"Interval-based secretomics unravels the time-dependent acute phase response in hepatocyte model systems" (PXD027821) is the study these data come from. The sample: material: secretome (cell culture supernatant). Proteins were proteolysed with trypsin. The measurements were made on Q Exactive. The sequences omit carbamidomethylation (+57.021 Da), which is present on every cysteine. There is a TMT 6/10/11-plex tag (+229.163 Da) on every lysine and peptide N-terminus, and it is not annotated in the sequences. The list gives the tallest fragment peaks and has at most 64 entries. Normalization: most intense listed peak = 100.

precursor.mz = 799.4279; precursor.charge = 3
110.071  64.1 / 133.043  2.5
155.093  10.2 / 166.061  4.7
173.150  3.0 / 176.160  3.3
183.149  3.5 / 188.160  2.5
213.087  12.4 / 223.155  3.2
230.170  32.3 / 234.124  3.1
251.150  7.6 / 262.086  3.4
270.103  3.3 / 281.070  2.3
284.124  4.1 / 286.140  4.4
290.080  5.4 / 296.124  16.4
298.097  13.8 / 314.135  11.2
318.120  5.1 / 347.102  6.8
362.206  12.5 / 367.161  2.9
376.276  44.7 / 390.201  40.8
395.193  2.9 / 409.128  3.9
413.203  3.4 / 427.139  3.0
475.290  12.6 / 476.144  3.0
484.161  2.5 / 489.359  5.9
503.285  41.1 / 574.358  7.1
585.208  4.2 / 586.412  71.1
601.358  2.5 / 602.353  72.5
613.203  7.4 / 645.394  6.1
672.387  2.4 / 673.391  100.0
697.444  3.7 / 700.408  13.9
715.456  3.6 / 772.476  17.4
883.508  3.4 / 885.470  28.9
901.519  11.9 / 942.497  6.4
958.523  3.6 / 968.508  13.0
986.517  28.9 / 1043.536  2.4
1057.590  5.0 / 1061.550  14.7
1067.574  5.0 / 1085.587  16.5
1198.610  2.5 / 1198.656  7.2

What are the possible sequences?
CIVAPDTVIHCEGEPIK (confidence 0.99)

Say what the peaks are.
ion	m/z
Imm-H	110.071
Imm-C(cam)	133.043
PD internal	213.087
IH-CO internal	223.155
tag ion	230.170
IH internal	251.150
CE-CO internal	262.086
HC-CO internal	270.103
APD internal	284.124
CE internal	290.080
PDT-H2O internal	296.124
HC internal	298.097
PDT internal	314.135
CEG internal	347.102
a1	362.206
y1	376.276
b1	390.201
HCE-H2O internal	409.128
PDTV internal	413.203
HCE internal	427.139
a2	475.290
CEGE internal	476.144
HCEG internal	484.161
y2	489.359
b2	503.285
a3	574.358
y3	586.412
b3	602.353
a4	645.394
b4	673.391
y4-H2O	697.444
y4	715.456
y5	772.476
y6-H2O	883.508
b6	885.470
y6	901.519
a7	958.523
b7-H2O	968.508
b7	986.517
y7-H2O	1043.536
a8	1057.590
y7	1061.550
b8-H2O	1067.574
b8	1085.587
y8	1198.610

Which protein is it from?
Transitional endoplasmic reticulum ATPase (VCP, P55072), residues 174 to 190.

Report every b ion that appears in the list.
b1, b2, b3, b4, b6, b7 and b8.

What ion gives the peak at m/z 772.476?
The identity of the m/z 772.476 peak is y5: the last 5 residues (GEPIK), charge 1+.

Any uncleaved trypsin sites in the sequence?
Missed cleavages: none.